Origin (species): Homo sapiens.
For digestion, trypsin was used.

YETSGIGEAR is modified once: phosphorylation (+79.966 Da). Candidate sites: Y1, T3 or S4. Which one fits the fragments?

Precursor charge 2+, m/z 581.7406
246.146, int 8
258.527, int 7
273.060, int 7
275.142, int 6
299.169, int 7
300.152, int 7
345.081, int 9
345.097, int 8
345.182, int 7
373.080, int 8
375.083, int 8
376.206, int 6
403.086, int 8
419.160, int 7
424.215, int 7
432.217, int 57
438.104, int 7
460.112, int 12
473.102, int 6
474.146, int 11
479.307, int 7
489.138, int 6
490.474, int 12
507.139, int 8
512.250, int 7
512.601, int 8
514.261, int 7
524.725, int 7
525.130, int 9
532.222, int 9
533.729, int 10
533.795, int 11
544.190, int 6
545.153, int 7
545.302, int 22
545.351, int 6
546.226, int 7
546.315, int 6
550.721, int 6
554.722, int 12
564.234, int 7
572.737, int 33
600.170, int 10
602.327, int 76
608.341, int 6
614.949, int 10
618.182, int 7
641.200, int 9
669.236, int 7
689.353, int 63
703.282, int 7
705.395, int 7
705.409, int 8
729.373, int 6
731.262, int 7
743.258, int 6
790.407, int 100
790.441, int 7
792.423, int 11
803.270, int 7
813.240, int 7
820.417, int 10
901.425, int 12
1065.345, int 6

What is seen for b(2) at 373.080 and y(8) at 790.407 fits Y1 and does not fit T3. The modification must be on Y1, not on S4, to fit b(2) at 373.080, y(7) at 689.353 and y(8) at 790.407. The site is Y1: Y[Phospho]ETSGIGEAR.

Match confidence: high
Interpreted peaks:
432.22	y(4)
545.30	y(5)
602.33	y(6)
689.35	y(7)
345.18	y(7)++
790.41	y(8)
373.08	b(2)
618.18	b(5)
731.26	b(6)
901.43	y(9)-H2O
600.17	b(5)-H2O
345.08	a(2)
572.74	parent-H2O++
300.15	internal IGE